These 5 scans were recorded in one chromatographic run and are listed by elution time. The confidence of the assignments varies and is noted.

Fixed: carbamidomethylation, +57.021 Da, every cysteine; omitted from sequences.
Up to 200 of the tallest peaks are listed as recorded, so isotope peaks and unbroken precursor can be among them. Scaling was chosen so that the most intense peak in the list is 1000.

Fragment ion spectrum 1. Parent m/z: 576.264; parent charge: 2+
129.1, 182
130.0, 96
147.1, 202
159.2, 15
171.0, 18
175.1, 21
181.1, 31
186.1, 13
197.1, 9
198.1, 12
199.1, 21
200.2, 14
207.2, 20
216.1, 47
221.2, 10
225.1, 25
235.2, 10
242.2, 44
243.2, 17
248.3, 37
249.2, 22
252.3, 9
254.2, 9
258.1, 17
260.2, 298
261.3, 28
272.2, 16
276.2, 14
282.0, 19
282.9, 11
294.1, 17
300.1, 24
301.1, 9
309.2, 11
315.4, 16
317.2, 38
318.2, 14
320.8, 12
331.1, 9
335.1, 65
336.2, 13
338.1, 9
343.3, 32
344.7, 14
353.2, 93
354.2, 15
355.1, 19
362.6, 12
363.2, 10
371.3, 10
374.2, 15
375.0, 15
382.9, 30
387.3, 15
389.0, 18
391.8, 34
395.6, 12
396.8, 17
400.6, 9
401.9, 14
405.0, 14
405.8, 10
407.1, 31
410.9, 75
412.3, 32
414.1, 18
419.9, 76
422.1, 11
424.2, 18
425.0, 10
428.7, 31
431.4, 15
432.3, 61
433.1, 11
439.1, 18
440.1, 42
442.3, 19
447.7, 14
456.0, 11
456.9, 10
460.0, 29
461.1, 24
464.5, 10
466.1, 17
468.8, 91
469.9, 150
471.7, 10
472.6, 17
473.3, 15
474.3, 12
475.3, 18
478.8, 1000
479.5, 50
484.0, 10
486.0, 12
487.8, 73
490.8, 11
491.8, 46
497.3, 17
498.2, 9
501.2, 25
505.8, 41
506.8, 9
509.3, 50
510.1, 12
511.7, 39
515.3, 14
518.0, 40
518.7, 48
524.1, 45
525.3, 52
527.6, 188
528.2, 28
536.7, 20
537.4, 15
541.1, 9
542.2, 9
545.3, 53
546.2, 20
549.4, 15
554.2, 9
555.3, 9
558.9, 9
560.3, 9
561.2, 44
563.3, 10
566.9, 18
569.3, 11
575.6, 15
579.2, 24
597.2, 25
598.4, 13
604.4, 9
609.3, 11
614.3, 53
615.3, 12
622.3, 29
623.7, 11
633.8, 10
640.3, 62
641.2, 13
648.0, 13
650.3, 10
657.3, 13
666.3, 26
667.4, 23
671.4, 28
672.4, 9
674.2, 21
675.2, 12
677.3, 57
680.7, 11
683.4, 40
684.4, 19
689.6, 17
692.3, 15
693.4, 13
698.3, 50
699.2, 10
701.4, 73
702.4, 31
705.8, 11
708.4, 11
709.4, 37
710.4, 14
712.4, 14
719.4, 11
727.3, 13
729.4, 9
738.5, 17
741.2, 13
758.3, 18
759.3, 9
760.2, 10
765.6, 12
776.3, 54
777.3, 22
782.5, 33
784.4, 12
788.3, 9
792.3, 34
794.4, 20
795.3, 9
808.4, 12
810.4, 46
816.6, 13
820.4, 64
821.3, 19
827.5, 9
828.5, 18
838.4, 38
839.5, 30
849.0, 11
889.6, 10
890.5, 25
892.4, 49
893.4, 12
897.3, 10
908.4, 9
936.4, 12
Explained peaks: 147.1 = y1 | 260.2 = y2 | 432.3 = y4 | 545.3 = y5 | 468.8 = y8++ | 216.1 = b2 | 353.2 = b3 | 440.1 = b4 | 777.3 = b7 | 892.4 = b8 | 129.1 = y1-H2O | 242.2 = y2-H2O | 614.3 = y6-H3PO4 | 701.4 = y7-H3PO4 | 838.4 = y8-H3PO4 | 199.1 = b2-NH3 | 335.1 = b3-H2O | 509.3 = b5-H3PO4 | 622.3 = b6-H3PO4 | 794.4 = b8-H3PO4 | 412.3 = a4 | 527.6 = parent-H3PO4++ | 354.2 = b3 M+1 | 433.1 = y4 M+1 | 510.1 = b5-H3PO4 M+1 | 546.2 = y5 M+1 | 615.3 = y6-H3PO4 M+1 | 702.4 = y7-H3PO4 M+1 | 795.3 = b8-H3PO4 M+1 | 893.4 = b8 M+1
ID: SQHSS(+79.97)IGDLK
Reliability: 95%
Runners-up: SQHS(+79.97)SIGDLK [5%]
Molecular formula: C44H75N14O20P
Share of listed intensity explained: 29%
Order not shown by the fragments: S1-Q2

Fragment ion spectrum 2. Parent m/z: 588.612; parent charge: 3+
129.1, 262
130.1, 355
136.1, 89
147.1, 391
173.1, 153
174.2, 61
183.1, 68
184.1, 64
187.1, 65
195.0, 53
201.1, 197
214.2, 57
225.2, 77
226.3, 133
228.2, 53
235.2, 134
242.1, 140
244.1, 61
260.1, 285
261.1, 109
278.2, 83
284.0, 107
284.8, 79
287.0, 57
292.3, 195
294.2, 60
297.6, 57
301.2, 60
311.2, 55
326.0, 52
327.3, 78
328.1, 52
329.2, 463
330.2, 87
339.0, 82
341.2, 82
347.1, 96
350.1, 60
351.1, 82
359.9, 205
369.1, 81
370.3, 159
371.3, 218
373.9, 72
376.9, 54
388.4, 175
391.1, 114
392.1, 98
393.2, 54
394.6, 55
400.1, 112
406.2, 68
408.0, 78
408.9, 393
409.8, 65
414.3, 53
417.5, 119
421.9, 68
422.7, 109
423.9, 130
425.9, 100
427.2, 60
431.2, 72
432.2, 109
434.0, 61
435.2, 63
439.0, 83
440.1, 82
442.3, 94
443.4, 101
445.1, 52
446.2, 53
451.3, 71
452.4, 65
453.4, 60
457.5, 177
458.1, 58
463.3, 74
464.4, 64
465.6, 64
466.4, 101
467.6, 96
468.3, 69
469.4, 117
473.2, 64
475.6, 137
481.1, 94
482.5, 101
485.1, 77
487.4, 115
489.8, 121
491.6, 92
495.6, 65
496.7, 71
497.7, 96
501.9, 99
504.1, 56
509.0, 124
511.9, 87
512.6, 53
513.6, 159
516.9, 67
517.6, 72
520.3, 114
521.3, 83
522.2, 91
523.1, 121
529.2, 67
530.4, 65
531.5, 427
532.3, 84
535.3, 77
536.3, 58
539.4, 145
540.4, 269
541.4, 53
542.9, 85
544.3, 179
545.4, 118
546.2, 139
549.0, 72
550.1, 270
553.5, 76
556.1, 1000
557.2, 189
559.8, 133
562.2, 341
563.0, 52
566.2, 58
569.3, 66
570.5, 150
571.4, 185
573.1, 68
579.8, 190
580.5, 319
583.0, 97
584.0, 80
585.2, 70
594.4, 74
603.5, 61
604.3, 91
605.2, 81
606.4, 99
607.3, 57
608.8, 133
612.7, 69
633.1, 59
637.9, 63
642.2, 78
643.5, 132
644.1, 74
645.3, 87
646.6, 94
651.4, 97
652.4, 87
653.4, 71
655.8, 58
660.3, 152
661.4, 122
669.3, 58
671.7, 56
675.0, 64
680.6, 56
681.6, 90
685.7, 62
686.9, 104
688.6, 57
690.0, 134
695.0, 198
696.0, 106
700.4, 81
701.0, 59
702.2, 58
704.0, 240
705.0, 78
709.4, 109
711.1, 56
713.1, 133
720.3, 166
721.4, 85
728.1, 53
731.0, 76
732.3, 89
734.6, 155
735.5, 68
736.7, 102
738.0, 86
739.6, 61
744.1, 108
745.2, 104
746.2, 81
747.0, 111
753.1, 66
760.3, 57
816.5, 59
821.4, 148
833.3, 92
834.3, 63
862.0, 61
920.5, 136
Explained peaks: 147.1 = y1 | 260.1 = y2 | 347.1 = y3 | 720.3 = y7 | 920.5 = y9 | 400.1 = b3 | 466.4 = b7++ | 580.5 = b9++ | 608.8 = b10++ | 709.4 = b12++ | 329.2 = y3-H2O | 531.5 = b9-H3PO4++ | 417.5 = y8++ or b7-H3PO4++ | 833.3 = y8 or b7-H3PO4 | 556.1 = parent-H3PO4+++ | 136.1 = imm. Y | 721.4 = y7 M+1
ID: RRSS(+79.97)NYSLDGSNSLK
Reliability: 65%
Runners-up: RRS(+79.97)SNYSLDGSNSLK [30%]

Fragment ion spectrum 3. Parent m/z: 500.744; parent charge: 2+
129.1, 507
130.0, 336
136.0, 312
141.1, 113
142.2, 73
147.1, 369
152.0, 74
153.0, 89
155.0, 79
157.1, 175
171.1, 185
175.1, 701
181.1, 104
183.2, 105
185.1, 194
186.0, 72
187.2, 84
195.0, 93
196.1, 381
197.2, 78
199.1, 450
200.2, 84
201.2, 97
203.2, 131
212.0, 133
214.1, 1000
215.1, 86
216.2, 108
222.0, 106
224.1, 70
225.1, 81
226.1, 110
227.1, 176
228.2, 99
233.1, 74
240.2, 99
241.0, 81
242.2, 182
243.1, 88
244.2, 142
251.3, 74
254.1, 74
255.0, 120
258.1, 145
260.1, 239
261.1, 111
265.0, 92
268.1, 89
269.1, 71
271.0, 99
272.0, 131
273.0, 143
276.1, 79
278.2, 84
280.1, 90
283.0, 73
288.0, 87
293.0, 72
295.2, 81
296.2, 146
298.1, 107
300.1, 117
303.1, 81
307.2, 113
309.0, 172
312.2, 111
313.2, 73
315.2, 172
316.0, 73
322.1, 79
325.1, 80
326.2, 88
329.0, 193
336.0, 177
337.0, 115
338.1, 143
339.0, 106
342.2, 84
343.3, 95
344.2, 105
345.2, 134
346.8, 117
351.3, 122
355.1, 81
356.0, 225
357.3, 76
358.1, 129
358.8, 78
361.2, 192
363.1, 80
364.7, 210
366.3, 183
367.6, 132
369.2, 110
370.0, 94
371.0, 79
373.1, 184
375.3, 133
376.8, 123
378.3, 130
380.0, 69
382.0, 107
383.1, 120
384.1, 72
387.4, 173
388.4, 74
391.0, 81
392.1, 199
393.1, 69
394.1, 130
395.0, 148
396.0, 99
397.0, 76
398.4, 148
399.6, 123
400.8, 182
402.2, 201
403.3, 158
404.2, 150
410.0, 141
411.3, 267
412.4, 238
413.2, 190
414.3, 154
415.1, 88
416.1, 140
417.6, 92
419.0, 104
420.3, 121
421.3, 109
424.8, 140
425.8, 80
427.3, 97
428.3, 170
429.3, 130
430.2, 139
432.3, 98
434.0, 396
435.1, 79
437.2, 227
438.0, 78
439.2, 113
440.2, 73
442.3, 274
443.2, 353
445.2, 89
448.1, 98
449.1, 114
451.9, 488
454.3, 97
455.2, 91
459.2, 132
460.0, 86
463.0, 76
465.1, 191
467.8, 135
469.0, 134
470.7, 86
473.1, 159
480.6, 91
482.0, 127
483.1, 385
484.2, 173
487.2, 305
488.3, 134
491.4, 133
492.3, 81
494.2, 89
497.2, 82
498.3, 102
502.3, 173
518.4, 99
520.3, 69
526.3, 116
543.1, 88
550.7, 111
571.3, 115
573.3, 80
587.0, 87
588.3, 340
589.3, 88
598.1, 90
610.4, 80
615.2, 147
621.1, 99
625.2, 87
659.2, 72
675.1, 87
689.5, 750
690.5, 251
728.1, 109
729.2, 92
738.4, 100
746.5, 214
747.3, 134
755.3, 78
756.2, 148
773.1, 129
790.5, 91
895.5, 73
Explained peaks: 147.1 = y1 | 260.1 = y2 | 430.2 = y4 | 487.2 = y5 | 588.3 = y6 | 689.5 = y7 | 746.5 = y8 | 255.0 = b2 | 129.1 = y1-H2O | 242.2 = y2-H2O | 895.5 = y9-H2O | 214.1 = b3-H3PO4 | 473.1 = b6-H3PO4 | 451.9 = parent-H3PO4++ | 488.3 = y5 M+1 | 589.3 = y6 M+1 | 690.5 = y7 M+1 | 747.3 = y8 M+1
ID: SS(+79.97)GTTGGLLK
Reliability: 55%
Runners-up: S(+79.97)SGTTGGLLK [40%]

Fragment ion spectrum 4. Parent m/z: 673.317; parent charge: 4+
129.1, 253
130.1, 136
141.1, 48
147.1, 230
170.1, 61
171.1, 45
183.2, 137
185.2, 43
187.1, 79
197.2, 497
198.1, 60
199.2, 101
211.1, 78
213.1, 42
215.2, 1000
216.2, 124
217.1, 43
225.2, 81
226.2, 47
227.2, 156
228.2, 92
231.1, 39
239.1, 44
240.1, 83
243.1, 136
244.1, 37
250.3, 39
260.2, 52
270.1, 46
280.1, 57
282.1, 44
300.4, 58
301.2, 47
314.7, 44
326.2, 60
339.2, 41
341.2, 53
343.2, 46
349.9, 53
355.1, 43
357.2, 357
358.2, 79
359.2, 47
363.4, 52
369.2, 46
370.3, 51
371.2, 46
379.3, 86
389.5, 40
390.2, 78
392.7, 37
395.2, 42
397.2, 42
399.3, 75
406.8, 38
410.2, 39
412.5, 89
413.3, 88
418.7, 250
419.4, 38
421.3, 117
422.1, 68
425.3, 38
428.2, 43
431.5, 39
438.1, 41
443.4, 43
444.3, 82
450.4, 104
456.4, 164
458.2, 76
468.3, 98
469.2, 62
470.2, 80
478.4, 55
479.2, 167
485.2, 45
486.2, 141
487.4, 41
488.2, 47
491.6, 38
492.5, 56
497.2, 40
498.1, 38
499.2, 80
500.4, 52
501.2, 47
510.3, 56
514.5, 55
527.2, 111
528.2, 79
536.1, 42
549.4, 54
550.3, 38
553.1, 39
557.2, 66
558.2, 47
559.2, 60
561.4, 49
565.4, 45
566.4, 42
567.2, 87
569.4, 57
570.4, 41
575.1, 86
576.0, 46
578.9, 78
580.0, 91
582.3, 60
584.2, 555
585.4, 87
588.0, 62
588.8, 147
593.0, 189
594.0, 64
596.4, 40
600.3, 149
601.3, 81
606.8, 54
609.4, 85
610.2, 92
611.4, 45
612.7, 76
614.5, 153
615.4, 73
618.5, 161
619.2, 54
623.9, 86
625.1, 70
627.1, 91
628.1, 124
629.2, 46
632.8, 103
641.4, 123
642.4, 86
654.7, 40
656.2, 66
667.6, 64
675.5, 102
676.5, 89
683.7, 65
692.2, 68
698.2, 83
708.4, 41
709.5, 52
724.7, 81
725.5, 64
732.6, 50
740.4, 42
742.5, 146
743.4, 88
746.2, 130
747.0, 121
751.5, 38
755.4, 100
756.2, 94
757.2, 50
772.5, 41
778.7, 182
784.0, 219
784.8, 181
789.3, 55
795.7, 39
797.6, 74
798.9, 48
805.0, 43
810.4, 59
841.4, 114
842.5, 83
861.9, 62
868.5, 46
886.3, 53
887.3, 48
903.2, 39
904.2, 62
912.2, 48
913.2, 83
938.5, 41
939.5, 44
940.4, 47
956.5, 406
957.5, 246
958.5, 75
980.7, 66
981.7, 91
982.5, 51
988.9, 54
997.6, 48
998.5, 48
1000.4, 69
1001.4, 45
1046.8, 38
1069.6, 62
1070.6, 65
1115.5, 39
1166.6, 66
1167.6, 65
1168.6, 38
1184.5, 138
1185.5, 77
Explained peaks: 147.1 = y1 | 260.2 = y2 | 357.2 = y3 | 486.2 = y4 | 614.5 = y5 | 742.5 = y6 | 841.4 = y7 | 421.3 = y7++ | 956.5 = y8 | 584.2 = y10++ | 243.1 = b2 | 129.1 = y1-H2O | 468.3 = y4-H2O | 618.5 = y11-H3PO4++ | 215.2 = a2 | 358.2 = y3 M+1 | 487.4 = y4 M+1 | 615.4 = y5 M+1 | 743.4 = y6 M+1 | 957.5 = y8 M+1
ID: ELPEYHTEENDS(+79.97)PIDVQKEPIK
Reliability: 98%
Runners-up: none in contention
Molecular formula: C114H177N28O45P
Share of listed intensity explained: 26%
Order not shown by the fragments: E1-L2, P3-S12, P13-I14

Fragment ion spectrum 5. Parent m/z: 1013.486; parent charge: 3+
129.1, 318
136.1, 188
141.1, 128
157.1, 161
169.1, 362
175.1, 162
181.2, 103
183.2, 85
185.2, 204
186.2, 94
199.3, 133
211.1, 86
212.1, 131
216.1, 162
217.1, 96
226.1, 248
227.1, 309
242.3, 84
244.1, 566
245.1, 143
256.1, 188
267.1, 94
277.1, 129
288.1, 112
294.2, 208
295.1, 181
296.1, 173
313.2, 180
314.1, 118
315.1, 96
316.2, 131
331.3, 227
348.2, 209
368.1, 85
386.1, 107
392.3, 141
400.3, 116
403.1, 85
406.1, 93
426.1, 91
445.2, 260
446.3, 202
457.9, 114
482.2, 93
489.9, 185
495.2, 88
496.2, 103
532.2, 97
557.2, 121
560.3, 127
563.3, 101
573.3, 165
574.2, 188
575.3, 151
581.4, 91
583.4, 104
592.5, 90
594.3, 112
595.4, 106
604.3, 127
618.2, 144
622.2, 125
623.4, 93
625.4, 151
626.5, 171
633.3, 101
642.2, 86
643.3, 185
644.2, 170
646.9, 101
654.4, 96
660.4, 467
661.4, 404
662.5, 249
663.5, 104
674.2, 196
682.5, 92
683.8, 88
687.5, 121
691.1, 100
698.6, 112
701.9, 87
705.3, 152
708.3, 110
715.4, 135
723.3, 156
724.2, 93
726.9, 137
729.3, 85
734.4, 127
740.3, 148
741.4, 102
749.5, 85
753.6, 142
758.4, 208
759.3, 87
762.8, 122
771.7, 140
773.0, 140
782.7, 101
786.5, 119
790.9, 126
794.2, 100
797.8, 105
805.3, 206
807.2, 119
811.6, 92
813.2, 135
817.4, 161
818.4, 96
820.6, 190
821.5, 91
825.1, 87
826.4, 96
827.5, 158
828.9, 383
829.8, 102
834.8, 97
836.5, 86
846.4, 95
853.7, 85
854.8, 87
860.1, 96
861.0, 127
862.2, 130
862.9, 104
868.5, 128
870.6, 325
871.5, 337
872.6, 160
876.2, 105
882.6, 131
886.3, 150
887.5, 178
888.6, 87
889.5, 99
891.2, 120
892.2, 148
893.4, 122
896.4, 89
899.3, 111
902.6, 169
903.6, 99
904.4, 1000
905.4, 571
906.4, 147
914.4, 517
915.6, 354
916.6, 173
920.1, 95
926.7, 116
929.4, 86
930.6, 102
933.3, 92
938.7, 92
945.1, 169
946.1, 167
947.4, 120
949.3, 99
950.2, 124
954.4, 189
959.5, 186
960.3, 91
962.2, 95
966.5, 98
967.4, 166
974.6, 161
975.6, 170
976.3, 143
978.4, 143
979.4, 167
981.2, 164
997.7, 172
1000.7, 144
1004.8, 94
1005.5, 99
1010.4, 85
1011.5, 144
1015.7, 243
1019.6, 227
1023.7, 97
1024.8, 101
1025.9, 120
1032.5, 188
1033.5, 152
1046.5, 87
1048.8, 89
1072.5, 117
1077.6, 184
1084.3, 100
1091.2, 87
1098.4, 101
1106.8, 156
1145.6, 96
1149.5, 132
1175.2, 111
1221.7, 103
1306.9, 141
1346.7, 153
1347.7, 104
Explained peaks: 348.2 = y3 | 563.3 = y5 | 660.4 = y6 | 1032.5 = y9 | 1145.6 = y10 | 1346.7 = y12 | 828.9 = y15++ | 1024.8 = y18++ | 871.5 = y23+++ | 244.1 = b2 | 740.3 = b13++ | 129.1 = y1-H2O | 870.6 = y16-H3PO4++ | 226.1 = b2-H2O | 227.1 = b2-NH3 | 313.2 = b3-H2O | 216.1 = a2 | 904.4 = y8 or b8 | 1033.5 = y9 M+1 | 1347.7 = y12 M+1
ID: NESPAFEESPLT(+79.97)PNVSNLKPFPSQSNK
Reliability: 60%
Runners-up: NES(+79.97)PAFEESPLTPNVSNLKPFPSQSNK [15%]; NESPAFEES(+79.97)PLTPNVSNLKPFPSQSNK [15%]

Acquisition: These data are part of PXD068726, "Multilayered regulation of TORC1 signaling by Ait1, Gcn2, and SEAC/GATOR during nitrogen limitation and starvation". Origin (species): Saccharomyces cerevisiae. Proteins reduced/alkylated (TCEP, iodoacetamide), digested with LysC then trypsin, C18 desalted, phosphopeptides enriched with Ti(IV)-IMAC (flow-through kept for total protein); label-free LC-MS/MS on Orbitrap Fusion Lumos. The proteins had been digested by trypsin. Instrument: Orbitrap Fusion Lumos. Fragment masses are of low resolution, good to about 0.5 m/z.